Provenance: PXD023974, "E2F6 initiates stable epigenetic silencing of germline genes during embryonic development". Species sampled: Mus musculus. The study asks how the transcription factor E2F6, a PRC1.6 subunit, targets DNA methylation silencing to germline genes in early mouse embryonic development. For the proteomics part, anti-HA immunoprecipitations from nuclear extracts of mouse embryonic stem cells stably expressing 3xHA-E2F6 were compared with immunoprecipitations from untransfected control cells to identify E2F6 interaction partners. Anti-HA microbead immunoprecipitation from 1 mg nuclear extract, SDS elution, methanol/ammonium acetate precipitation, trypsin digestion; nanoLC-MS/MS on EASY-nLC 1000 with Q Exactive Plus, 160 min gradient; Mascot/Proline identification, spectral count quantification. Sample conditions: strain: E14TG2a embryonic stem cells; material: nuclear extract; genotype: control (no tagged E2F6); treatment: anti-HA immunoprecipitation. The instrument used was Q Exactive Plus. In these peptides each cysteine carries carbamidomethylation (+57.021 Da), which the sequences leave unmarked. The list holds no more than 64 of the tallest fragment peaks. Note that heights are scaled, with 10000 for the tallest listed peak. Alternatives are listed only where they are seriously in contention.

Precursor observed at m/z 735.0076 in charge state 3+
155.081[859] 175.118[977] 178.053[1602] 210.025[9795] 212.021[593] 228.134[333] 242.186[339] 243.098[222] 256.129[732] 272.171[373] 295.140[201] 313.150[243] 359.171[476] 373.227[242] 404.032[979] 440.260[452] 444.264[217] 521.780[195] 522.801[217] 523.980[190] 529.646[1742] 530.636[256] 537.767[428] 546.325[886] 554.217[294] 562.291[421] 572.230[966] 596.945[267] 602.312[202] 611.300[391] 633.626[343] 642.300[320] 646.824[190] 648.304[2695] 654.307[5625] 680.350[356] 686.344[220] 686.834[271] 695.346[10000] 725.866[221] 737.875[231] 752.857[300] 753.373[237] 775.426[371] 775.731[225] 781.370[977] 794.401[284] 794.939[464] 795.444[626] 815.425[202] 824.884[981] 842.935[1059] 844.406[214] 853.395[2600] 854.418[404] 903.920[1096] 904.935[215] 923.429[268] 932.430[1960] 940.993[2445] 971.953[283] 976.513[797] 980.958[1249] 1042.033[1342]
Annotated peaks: 175.118 y1, 537.767 y11^2, 611.300 y12^2, 646.824 y13^2, 695.346 y14^2, 752.857 y15^2, 781.370 y16^2, 824.884 y17^2, 853.395 y18^2, 903.920 y19^2, 932.430 y20^2, 980.958 y21^2, 654.307 y21^3, 243.098 b2, 686.344 y14-H2O^2, 686.834 y14-NH3^2, 923.429 y20-H2O^2, 971.953 y21-H2O^2, 256.129 internal-PGT, 313.150 internal-PGTG, 359.171 internal-FGPG
Sequence: [Acetyl]-AEPGTGSGDPAFGPGASESGTRR (99%)
Mods: acetylation on the N-terminus
Bonds covered: 12 of 22
Protein match: Scaffold attachment factor B2 (Safb2, Q80YR5)
Position in protein: 2-24
Neutral mass: 2202.001 Da
Order not fixed by the main ion series: A1-E2, G13-R22